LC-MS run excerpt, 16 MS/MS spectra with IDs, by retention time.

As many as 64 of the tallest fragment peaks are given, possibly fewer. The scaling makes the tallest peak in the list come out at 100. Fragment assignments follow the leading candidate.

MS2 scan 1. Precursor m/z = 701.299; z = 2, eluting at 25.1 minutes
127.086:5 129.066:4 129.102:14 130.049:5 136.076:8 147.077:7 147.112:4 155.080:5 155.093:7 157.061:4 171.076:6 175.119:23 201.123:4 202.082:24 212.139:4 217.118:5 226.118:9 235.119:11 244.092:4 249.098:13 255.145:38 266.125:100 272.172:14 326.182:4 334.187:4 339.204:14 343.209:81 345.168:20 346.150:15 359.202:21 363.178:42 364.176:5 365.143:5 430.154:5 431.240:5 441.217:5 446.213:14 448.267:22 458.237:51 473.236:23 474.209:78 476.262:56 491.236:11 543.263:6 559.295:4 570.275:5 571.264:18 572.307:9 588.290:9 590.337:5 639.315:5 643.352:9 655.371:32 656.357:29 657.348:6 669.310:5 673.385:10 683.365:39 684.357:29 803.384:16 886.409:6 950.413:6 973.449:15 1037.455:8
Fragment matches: 175.119 = y(1), 359.202 = y(3), 572.307 = y(5), 643.352 = y(6), 803.384 = y(7), 950.413 = y(8), 1037.455 = y(9), 202.082 = b(2), 365.143 = b(3), 973.449 = y(9)-CH4SO, 136.076 = imm. Y
Plausible peptides:
1) SNYSM[Oxidation]C[Carbamidomethyl]AVNPSR: 0.90
Share of listed intensity explained: 13% | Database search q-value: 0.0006 | Stretches of unproven order: S1-N2, V8-N9, P10-S11

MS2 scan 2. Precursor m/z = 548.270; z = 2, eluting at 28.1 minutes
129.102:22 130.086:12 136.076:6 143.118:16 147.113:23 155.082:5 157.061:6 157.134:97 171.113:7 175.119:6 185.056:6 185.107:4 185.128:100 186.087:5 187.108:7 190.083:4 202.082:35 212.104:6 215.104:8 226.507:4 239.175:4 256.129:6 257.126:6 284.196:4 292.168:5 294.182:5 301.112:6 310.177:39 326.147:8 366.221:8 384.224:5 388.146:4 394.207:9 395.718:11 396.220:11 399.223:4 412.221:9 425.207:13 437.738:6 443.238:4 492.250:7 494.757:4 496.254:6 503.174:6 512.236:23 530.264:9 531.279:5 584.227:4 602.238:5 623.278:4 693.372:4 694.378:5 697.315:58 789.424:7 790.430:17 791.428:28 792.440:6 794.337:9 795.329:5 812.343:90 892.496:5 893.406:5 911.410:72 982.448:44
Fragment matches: 147.113 = y(1), 310.177 = y(2), 425.207 = y(3), 512.236 = y(4), 697.315 = y(6), 812.343 = y(7), 911.410 = y(8), 982.448 = y(9), 185.128 = b(2), 284.196 = b(3), 399.223 = b(4), 129.102 = y(1)-H2O, 130.086 = y(1)-NH3, 292.168 = y(2)-H2O, 794.337 = y(7)-H2O, 893.406 = y(8)-H2O, 157.134 = a(2), 143.118 = int(AV-CO), 171.113 = int(AV), 186.087 = int(GQ), 187.108 = int(VD-CO), 215.104 = int(VD), 301.112 = int(DGQ), 388.146 = int(DGQS), 136.076 = imm. Y
Plausible peptides:
1) LAVDGQSDYK: 0.99
Share of listed intensity explained: 70% | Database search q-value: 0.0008 | Stretches of unproven order: G5-Q6

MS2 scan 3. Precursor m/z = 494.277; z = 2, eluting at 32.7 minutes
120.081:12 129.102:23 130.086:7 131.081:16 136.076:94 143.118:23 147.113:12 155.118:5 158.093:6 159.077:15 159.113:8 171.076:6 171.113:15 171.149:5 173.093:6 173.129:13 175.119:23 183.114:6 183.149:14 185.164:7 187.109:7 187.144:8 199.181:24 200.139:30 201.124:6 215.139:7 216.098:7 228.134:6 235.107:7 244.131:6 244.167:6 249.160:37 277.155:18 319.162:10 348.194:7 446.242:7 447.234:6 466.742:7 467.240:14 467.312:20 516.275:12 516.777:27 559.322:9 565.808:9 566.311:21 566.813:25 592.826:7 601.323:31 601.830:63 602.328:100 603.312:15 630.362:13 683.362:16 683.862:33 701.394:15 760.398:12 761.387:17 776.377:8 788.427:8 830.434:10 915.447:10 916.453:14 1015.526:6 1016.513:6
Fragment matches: 147.113 = y(1), 319.162 = y(3), 761.387 = y(7), 129.102 = y(1)-H2O, 130.086 = y(1)-NH3, 187.109 = y(2)-NH3, 199.181 = a(2)
Plausible peptides:
1) LLNTNIDGK: 0.90
Share of listed intensity explained: 10% | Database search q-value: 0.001 | Stretches of unproven order: N3-I6, D7-G8

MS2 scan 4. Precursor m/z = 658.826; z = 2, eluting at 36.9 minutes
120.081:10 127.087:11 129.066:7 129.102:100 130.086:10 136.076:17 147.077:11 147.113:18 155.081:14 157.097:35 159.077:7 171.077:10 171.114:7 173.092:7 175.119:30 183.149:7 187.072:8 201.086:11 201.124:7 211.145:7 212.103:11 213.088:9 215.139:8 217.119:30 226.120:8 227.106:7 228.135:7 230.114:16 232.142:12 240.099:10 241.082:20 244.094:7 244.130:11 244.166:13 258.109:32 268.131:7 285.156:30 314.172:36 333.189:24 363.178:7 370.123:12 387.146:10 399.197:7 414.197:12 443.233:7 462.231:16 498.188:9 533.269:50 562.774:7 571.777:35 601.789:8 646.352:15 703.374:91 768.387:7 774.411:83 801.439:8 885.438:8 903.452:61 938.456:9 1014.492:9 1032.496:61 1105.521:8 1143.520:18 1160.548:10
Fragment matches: 175.119 = y(1), 232.142 = y(2), 333.189 = y(3), 462.231 = y(4), 533.269 = y(5), 646.352 = y(6), 703.374 = y(7), 774.411 = y(8), 903.452 = y(9), 1032.496 = y(10), 1160.548 = y(11), 157.097 = b(2), 285.156 = b(3), 414.197 = b(4), 885.438 = y(9)-H2O, 1014.492 = y(10)-H2O, 1143.520 = y(11)-NH3, 571.777 = y(11)-H2O++, 268.131 = b(3)-NH3, 129.102 = a(2), 129.066 = int(AG), 159.077 = int(TG), 171.114 = int(GL), 173.092 = int(EA-CO), 201.086 = int(EA), 228.135 = int(VQ), 230.114 = int(QE-CO), 240.099 = int(QE-H2O), 258.109 = int(QE), 314.172 = int(LAE)
Plausible peptides:
1) GVQEEAGLAETGR: 0.99
Share of listed intensity explained: 71% | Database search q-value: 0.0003 | Stretches of unproven order: G1-V2

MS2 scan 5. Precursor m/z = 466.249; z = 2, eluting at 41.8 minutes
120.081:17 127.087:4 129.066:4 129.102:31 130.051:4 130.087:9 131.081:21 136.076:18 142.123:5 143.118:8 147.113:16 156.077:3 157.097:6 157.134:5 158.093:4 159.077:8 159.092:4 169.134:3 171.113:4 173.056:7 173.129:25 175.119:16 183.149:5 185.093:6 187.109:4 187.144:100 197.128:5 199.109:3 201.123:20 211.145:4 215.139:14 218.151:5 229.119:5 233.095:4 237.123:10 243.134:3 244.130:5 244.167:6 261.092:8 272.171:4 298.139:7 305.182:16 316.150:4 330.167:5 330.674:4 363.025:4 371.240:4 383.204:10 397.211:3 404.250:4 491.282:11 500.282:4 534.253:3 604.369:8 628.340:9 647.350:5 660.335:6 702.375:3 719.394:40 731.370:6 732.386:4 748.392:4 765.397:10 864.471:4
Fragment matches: 147.113 = y(1), 660.335 = y(5), 330.674 = y(5)++, 731.370 = y(6), 201.123 = b(2), 129.102 = y(1)-H2O, 130.087 = y(1)-NH3, 173.129 = a(2), 244.167 = a(3), 159.092 = imm. W
Plausible peptides:
1) SLAPTWEK: 0.85
Share of listed intensity explained: 21% | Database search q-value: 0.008 | Source protein: protein disulfide-isomerase (ERP38, A0ABP0D7Z6) | Protein positions: 173-180 | Stretches of unproven order: S1-L2, P4-E7

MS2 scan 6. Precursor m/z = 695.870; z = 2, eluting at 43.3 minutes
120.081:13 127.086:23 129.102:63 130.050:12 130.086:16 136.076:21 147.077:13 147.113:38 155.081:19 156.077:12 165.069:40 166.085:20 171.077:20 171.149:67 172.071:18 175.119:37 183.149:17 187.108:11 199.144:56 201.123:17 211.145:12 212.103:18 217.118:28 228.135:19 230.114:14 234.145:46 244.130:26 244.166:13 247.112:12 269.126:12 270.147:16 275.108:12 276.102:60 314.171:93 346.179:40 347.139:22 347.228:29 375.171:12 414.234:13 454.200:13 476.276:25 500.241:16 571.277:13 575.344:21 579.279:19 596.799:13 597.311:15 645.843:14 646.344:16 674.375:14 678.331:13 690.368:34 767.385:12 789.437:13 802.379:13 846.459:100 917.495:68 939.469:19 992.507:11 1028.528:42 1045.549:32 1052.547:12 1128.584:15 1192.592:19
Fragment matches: 147.113 = y(1), 234.145 = y(2), 347.228 = y(3), 476.276 = y(4), 575.344 = y(5), 690.368 = y(6), 789.437 = y(7), 846.459 = y(8), 1192.592 = y(11), 596.799 = y(11)++, 199.144 = b(2), 129.102 = y(1)-H2O, 130.086 = y(1)-NH3, 217.118 = y(2)-NH3, 171.149 = a(2), 244.130 = int(SGV), 314.171 = int(VDV), 347.139 = int(MQS)
Plausible peptides:
1) VVMQSGVDVEISK: 0.99
Share of listed intensity explained: 44% | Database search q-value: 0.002 | Stretches of unproven order: M3-S5

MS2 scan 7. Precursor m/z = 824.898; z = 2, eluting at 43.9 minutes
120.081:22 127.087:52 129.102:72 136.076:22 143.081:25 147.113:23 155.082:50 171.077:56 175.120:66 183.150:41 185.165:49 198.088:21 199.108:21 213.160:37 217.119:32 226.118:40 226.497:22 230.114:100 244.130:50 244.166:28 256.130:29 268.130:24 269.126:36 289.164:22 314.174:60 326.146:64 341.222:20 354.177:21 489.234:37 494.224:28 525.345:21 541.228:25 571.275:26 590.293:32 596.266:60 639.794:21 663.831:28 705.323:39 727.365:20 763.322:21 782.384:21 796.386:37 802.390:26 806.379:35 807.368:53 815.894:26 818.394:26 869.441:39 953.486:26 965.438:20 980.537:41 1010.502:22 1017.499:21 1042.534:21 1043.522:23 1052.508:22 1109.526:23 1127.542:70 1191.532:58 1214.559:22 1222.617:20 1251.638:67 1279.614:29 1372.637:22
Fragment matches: 175.120 = y(1), 289.164 = y(2), 489.234 = y(4), 590.293 = y(5), 705.323 = y(6), 818.394 = y(7), 965.438 = y(8), 1191.532 = y(10), 596.266 = y(10)++, 639.794 = y(11)++, 213.160 = b(2), 1127.542 = y(10)-CH4SO, 1372.637 = y(13)-CH4SO, 185.165 = a(2), 815.894 = p-H2O++
Plausible peptides:
1) VLGTSPEM[Oxidation]IDTAENR: 0.99
Share of listed intensity explained: 26% | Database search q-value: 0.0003 | Stretches of unproven order: V1-L2, G3-T4, P6-E7, A12-E13

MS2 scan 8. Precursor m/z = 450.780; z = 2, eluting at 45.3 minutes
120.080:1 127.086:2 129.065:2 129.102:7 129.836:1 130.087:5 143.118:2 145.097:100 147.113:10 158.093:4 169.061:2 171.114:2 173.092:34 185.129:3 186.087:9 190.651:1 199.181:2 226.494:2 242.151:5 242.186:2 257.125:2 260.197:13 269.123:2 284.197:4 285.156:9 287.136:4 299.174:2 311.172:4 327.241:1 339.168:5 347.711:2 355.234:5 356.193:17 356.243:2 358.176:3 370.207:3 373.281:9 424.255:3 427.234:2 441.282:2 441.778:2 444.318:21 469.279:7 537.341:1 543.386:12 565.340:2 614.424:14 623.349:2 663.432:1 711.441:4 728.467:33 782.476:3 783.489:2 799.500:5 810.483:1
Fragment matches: 147.113 = y(1), 260.197 = y(2), 373.281 = y(3), 444.318 = y(4), 543.386 = y(5), 614.424 = y(6), 728.467 = y(7), 799.500 = y(8), 173.092 = b(2), 287.136 = b(3), 358.176 = b(4), 129.102 = y(1)-H2O, 130.087 = y(1)-NH3, 242.186 = y(2)-H2O, 711.441 = y(7)-NH3, 782.476 = y(8)-NH3, 269.123 = b(3)-H2O, 623.349 = b(7)-H2O, 145.097 = a(2), 441.778 = p-H2O++, 143.118 = int(AV-CO), 158.093 = int(AN-CO), 171.114 = int(AV), 185.129 = int(AL), 186.087 = int(AN), 242.151 = int(AVA), 257.125 = int(ANA), 284.197 = int(VAL), 285.156 = int(NAV), 355.234 = int(AVAL), 356.193 = int(ANAV)
Plausible peptides:
1) TANAVALLK: 0.99
Share of listed intensity explained: 87% | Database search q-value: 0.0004 | Source protein: 60S ribosomal protein L4B (RPL4B, A0ABP0D1H4) | Protein positions: 164-172 | Stretches of unproven order: none

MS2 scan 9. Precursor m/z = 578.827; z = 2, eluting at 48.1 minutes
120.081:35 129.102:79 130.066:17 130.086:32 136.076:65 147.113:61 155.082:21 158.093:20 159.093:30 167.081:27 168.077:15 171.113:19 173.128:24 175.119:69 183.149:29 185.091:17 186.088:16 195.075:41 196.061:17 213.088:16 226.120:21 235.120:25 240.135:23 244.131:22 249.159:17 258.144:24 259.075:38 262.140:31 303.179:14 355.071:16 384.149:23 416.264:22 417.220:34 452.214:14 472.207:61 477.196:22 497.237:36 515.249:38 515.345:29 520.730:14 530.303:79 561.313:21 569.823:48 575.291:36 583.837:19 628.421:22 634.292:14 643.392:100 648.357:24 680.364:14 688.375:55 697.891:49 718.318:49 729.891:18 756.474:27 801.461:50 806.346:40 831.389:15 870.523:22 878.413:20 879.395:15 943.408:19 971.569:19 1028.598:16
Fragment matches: 175.119 = y(1), 303.179 = y(3), 417.220 = y(4), 530.303 = y(5), 643.392 = y(6), 756.474 = y(7), 870.523 = y(8), 971.569 = y(9), 1028.598 = y(10), 186.088 = b(2), 168.077 = b(2)-H2O, 384.149 = b(4)-NH3, 497.237 = b(5)-NH3, 158.093 = a(2), 569.823 = p-H2O++
Plausible peptides:
1) QGTNILLNAGR: 0.99
Share of listed intensity explained: 27% | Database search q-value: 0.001 | Stretches of unproven order: A9-G10

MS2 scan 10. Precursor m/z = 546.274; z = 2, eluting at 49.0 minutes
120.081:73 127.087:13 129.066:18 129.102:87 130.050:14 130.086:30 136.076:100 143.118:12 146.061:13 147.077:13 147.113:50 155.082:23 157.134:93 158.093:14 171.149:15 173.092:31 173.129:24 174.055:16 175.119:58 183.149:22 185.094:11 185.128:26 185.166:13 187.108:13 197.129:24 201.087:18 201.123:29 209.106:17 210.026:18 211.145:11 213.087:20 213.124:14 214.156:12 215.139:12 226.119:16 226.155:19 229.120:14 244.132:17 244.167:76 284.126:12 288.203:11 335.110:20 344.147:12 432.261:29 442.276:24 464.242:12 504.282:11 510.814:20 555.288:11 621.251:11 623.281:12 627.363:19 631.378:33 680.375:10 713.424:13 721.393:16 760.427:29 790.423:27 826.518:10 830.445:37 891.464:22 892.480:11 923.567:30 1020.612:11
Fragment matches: 175.119 = y(1), 288.203 = y(2), 631.378 = y(5), 760.427 = y(6), 891.464 = y(7), 201.087 = b(2), 158.093 = y(1)-NH3, 173.092 = a(2)
Plausible peptides:
1) EAMETELIR: 0.90
Share of listed intensity explained: 14% | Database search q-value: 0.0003 | Stretches of unproven order: E1-A2, T5-L7

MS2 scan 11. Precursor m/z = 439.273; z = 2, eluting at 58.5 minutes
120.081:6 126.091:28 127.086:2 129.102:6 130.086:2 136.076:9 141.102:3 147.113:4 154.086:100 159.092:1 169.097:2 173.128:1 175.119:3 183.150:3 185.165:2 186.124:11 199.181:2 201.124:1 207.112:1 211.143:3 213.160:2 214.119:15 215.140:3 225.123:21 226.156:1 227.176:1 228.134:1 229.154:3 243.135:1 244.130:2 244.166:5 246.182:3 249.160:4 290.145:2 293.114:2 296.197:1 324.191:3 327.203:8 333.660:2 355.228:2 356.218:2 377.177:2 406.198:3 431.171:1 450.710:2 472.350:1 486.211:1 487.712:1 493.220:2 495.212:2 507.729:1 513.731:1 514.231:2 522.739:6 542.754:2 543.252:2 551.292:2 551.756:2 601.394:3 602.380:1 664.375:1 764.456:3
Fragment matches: 147.113 = y(1), 246.182 = y(2), 472.350 = y(4), 601.394 = y(5), 764.456 = y(6), 406.198 = b(3), 129.102 = y(1)-H2O, 130.086 = y(1)-NH3, 229.154 = y(2)-NH3, 249.160 = a(2), 136.076 = imm. Y
Plausible peptides:
1) LYELIVK: 0.90
Share of listed intensity explained: 13% | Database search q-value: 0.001 | Source protein: Transcription initiation at TATA-containing promoter protein (BDF1, A0ABP0BKR8) | Protein positions: 895-901 | Stretches of unproven order: none

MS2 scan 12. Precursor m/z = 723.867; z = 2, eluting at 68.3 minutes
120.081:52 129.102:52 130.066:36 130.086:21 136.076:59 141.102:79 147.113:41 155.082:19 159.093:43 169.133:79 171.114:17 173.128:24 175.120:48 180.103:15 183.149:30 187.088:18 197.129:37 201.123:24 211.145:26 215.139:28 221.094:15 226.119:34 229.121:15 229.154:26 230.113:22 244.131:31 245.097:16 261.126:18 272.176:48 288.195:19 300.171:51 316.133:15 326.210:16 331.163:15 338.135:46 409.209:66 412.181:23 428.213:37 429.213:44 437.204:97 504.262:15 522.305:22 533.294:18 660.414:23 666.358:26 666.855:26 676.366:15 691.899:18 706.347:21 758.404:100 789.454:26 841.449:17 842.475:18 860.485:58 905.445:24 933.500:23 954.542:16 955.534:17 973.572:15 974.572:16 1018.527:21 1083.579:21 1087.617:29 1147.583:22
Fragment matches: 147.113 = y(1), 533.294 = y(5), 758.404 = y(7), 905.445 = y(8), 1018.527 = y(9), 1147.583 = y(10), 300.171 = b(2), 429.213 = b(3), 129.102 = y(1)-H2O, 130.086 = y(1)-NH3, 841.449 = y(8)-CH4SO, 272.176 = a(2), 412.181 = int(PQAD), 159.093 = imm. W
Plausible peptides:
1) IWELM[Oxidation]PQADSIK: 0.99
Share of listed intensity explained: 26% | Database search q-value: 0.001 | Source protein: Eukaryotic translation initiation factor 3 subunit C (NIP1, A0ABP0CQI9) | Protein positions: 699-710 | Stretches of unproven order: I1-W2, P6-Q7, A8-I11

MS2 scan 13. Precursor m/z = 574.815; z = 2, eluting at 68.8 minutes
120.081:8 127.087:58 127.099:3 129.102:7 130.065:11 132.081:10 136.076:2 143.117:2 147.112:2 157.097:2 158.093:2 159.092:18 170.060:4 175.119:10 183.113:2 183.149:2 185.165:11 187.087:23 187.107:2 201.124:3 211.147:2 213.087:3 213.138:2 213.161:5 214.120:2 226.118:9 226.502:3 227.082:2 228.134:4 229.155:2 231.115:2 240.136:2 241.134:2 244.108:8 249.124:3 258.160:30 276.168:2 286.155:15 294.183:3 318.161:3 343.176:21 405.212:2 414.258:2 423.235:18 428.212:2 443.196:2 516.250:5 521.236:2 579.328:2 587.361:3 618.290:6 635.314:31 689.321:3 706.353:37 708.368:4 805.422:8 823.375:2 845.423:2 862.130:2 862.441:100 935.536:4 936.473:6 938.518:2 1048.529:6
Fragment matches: 147.112 = y(1), 294.183 = y(2), 708.368 = y(6), 823.375 = y(7), 936.473 = y(8), 213.161 = b(2), 129.102 = y(1)-H2O, 405.212 = y(3)-H2O, 185.165 = a(2), 120.081 = imm. F
Plausible peptides:
1) IVIDDVAEFK: 0.90
Share of listed intensity explained: 9% | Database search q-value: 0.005 | Source protein: Alanine--tRNA ligase (ALA1, A0ABP0ANR3) | Protein positions: 547-556 | Stretches of unproven order: I1-V2, D5-E8

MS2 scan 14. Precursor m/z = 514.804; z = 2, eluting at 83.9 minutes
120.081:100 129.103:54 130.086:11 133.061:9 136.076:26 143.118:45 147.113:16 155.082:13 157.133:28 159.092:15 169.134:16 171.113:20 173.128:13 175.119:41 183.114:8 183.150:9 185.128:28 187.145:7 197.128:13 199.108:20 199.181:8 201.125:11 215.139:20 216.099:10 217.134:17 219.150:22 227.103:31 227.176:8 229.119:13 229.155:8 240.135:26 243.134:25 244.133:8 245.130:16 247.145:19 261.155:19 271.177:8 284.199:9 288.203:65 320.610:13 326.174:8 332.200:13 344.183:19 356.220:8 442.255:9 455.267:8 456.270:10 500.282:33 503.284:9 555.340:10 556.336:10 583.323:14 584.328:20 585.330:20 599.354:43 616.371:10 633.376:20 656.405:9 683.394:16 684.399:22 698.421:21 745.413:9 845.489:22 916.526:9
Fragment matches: 133.061 = y(1), 261.155 = y(2), 503.284 = y(4), 616.371 = y(5), 745.413 = y(6), 171.113 = b(2), 284.199 = b(3), 244.133 = y(2)-NH3, 143.118 = a(2)
Plausible peptides:
1) GLLELIEKN: 0.90
Share of listed intensity explained: 11% | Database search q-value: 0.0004 | Source protein: Citrate synthase (CIT3, A0ABP0C3T3) | Protein positions: 466-474 | Stretches of unproven order: G1-L2, I6-E7

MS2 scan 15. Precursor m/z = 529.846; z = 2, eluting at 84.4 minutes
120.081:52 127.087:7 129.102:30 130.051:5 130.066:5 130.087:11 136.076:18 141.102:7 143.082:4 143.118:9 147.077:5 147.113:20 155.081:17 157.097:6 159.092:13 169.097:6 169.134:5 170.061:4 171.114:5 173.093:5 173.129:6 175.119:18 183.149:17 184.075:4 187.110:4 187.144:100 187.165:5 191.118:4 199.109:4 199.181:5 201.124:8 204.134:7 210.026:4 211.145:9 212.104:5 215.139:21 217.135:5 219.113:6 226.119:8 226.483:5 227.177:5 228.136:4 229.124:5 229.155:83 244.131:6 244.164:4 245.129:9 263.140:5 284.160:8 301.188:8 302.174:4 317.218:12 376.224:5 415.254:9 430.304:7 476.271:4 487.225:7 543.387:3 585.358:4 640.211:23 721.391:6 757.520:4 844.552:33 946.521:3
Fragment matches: 147.113 = y(1), 317.218 = y(3), 430.304 = y(4), 543.387 = y(5), 757.520 = y(7), 844.552 = y(8), 215.139 = b(2), 302.174 = b(3), 129.102 = y(1)-H2O, 130.087 = y(1)-NH3, 284.160 = b(3)-H2O, 187.144 = a(2), 415.254 = int(ISTL)
Plausible peptides:
1) TISTLLIGLK: 0.99
Share of listed intensity explained: 35% | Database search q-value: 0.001 | Stretches of unproven order: T1-I2, T4-L5, G8-L9

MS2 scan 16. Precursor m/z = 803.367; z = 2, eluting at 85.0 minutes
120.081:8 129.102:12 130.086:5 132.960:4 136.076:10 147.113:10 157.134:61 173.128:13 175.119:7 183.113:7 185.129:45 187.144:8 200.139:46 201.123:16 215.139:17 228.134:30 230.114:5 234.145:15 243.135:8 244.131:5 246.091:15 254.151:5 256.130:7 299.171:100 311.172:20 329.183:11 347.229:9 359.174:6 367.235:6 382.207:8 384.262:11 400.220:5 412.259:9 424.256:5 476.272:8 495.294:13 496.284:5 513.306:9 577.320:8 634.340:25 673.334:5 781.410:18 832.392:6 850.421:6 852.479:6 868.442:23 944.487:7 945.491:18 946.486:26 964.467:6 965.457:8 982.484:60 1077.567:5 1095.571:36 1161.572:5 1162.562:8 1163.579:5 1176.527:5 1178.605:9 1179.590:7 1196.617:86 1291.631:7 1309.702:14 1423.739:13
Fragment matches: 147.113 = y(1), 1176.527 = y(10), 246.091 = b(2), 359.174 = b(3), 129.102 = y(1)-H2O, 130.086 = y(1)-NH3, 120.081 = imm. F, 136.076 = imm. Y
Plausible peptides:
1) MNIAMDVASSEFYK: 0.90
Share of listed intensity explained: 7% | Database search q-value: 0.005 | Stretches of unproven order: M1-N2, M5-Y13

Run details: Sample origin: Sporothrix sp. EVs lyophilized, bead-lysed in 8 M urea, reduced (DTT), alkylated (iodoacetamide), trypsin-digested, stage-tip desalted; nanoLC C18 90-min gradient on Orbitrap Exploris 480, DDA with HCD. Proteolysis was carried out with trypsin. Setup: Orbitrap Exploris 480, HCD.